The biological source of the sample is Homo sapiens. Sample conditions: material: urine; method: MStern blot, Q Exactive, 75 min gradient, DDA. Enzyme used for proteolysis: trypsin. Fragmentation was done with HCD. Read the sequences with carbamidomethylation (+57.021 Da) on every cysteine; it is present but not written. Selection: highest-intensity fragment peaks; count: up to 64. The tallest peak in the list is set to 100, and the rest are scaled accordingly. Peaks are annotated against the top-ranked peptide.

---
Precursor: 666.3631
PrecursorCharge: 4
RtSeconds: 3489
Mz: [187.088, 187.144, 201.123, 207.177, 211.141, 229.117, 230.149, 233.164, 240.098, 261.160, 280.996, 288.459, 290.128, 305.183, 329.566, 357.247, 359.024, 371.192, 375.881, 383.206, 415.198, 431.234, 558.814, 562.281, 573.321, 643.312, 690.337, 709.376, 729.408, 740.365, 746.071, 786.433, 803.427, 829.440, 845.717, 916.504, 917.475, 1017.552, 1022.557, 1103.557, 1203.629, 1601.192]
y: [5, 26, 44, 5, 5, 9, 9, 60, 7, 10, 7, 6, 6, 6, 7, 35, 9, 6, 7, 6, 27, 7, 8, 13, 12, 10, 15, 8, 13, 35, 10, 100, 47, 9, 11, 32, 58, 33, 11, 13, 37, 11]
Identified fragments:
y(3)+: 305.183
y(5)+: 562.281
y(6)+: 690.337
y(7)+: 803.427
y(8)+: 916.504
y(9)+: 1017.552
y(10)+: 1203.629
b(2)+: 261.160
b(19)+++: 786.433
y(2)-H2O+: 230.149
y(14)-NH3++: 829.440
a(2)+: 233.164
LEQ internal: 371.192
Candidate sequences:
* FLEQQNKVLETKWTLLQEQGTK via the M+1 peak | fairly confident
Mods: none | Chemical formula: C120H193N31O37 | Precursor neutral mass: 2661.423 Da (M+1 peak)